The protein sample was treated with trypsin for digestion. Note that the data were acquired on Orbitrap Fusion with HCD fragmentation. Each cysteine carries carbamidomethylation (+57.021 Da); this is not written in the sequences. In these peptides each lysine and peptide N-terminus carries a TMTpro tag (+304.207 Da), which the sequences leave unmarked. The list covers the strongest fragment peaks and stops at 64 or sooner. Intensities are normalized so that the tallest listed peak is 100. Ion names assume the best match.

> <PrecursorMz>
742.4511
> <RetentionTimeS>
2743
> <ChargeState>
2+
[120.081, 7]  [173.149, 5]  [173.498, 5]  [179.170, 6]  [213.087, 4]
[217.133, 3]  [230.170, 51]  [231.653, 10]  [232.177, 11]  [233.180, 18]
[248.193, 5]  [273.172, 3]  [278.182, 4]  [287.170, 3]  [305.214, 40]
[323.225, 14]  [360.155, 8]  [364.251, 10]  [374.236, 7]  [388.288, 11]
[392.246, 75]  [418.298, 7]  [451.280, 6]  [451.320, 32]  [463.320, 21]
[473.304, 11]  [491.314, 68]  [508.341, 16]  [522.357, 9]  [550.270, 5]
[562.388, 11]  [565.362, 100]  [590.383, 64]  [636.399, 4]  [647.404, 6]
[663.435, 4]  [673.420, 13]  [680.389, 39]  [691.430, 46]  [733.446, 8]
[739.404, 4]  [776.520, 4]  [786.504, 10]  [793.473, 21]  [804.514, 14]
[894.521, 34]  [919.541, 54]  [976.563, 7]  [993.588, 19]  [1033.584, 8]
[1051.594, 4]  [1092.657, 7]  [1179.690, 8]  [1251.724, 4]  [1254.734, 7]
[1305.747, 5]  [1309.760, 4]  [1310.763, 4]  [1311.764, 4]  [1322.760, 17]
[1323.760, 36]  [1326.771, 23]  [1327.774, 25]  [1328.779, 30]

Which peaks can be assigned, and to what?
451.32 [y1], 508.34 [y2], 565.36 [y3], 680.39 [y4], 793.47 [y5], 894.52 [y6], 993.59 [y7], 1092.66 [y8], 392.25 [b1], 491.31 [b2], 590.38 [b3], 691.43 [b4], 804.51 [b5], 919.54 [b6], 976.56 [b7], 1033.58 [b8], 473.30 [b2-H2O], 673.42 [b4-H2O], 786.50 [b5-H2O], 364.25 [a1], 463.32 [a2], 562.39 [a3], 663.44 [a4], 776.52 [a5], 733.45 [prec-H2O^2], 305.21 [intact tag]

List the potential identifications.
SVVTLDGGK, 99%

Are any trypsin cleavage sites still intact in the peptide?
It has none.

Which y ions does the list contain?
y1, y2, y3, y4, y5, y6, y7 and y8.

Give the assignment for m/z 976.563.
The ion b7 accounts for m/z 976.563: the first 7 residues (SVVTLDG), charge 1+.

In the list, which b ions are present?
b1, b2, b3, b4, b5, b6, b7 and b8.